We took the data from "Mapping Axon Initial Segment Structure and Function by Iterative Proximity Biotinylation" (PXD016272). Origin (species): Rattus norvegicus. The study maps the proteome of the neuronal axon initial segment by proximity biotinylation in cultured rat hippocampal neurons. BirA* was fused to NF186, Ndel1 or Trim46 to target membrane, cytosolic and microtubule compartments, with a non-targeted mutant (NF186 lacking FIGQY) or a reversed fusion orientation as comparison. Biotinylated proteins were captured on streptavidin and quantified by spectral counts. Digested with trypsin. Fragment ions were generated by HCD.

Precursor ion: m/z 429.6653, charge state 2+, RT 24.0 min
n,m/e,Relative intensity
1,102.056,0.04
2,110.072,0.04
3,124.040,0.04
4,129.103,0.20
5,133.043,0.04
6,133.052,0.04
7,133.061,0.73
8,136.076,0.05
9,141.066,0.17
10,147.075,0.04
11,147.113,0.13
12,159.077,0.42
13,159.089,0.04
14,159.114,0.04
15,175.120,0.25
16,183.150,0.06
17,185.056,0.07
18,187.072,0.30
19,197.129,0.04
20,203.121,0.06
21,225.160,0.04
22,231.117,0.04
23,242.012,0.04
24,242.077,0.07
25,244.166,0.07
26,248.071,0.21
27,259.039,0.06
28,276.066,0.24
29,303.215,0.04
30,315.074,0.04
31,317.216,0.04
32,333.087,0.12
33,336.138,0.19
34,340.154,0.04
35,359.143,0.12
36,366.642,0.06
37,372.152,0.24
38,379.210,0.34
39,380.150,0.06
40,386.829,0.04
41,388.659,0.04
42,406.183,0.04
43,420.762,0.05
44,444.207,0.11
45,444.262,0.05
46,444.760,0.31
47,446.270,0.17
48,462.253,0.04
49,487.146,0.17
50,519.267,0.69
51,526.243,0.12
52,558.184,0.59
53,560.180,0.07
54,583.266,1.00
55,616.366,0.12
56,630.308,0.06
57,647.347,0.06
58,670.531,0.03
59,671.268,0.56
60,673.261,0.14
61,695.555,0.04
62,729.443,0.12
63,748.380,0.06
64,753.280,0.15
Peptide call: DC[+57.0215]GM[+15.9949]GFR
Conf.: firm, 99%
Other possibilities: none
Mods: carbamidomethylation on C2 and oxidation on M4
Elemental formula: C33H51N11O12S2
Calculated mass: 857.3160 Da
Matched intensity: 34%
Backbone bonds with an ion: 5 of 6
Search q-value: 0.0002
Source protein: Midkine (Mdk, Q9R1S9)
Observed mass: 857.316 Da
Peak annotations:
ion	m/z
imm C(cam)	133.043
y1	175.120
a2	248.071
b2	276.066
b3-18	315.074
b3	333.087
y6-64^2	340.154
y6^2	372.152
y3	379.210
y5-64	519.267
y4	526.243
y5	583.266